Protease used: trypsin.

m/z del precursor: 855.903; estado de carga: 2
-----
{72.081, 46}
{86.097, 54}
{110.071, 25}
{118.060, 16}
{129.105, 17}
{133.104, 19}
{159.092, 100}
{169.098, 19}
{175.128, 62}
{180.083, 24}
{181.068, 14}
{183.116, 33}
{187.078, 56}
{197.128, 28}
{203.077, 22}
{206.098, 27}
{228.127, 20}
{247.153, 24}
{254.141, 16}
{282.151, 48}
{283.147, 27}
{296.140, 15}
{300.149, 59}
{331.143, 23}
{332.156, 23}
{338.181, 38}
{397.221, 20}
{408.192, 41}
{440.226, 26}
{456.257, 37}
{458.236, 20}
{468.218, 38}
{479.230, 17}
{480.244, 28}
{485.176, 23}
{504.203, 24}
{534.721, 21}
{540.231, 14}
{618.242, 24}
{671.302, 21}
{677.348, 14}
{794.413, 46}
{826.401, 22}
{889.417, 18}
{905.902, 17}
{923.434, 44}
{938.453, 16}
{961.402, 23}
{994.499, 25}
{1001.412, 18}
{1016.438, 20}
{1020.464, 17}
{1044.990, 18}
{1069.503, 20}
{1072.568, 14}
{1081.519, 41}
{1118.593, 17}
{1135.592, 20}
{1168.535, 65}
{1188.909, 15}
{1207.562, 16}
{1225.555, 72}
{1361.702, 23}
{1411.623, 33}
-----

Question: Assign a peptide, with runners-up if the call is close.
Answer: EGLWGSSAEVEDLYR
Confidence: 99%
Competing matches: nothing close

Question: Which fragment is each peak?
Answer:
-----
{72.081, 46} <V immonium>
{86.097, 54} <L/I immonium>
{110.071, 25} <?>
{118.060, 16} <?>
{129.105, 17} <?>
{133.104, 19} <?>
{159.092, 100} <W immonium>
{169.098, 19} <?>
{175.128, 62} <?>
{180.083, 24} <?>
{181.068, 14} <?>
{183.116, 33} <?>
{187.078, 56} <b2>
{197.128, 28} <?>
{203.077, 22} <?>
{206.098, 27} <?>
{228.127, 20} <?>
{247.153, 24} <?>
{254.141, 16} <?>
{282.151, 48} <b3-H2O>
{283.147, 27} <?>
{296.140, 15} <?>
{300.149, 59} <b3>
{331.143, 23} <?>
{332.156, 23} <?>
{338.181, 38} <y2>
{397.221, 20} <?>
{408.192, 41} <?>
{440.226, 26} <?>
{456.257, 37} <?>
{458.236, 20} <?>
{468.218, 38} <b4-H2O>
{479.230, 17} <?>
{480.244, 28} <?>
{485.176, 23} <?>
{504.203, 24} <?>
{534.721, 21} <?>
{540.231, 14} <?>
{618.242, 24} <?>
{671.302, 21} <?>
{677.348, 14} <y5-H2O>
{794.413, 46} <y6>
{826.401, 22} <?>
{889.417, 18} <?>
{905.902, 17} <?>
{923.434, 44} <y7>
{938.453, 16} <?>
{961.402, 23} <?>
{994.499, 25} <y8>
{1001.412, 18} <?>
{1016.438, 20} <b10>
{1020.464, 17} <?>
{1044.990, 18} <?>
{1069.503, 20} <?>
{1072.568, 14} <?>
{1081.519, 41} <y9>
{1118.593, 17} <?>
{1135.592, 20} <?>
{1168.535, 65} <y10>
{1188.909, 15} <?>
{1207.562, 16} <y11-H2O>
{1225.555, 72} <y11>
{1361.702, 23} <?>
{1411.623, 33} <y12>
-----

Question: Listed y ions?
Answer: y2, y6, y7, y8, y9, y10, y11 and y12.

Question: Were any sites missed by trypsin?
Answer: No missed cleavages.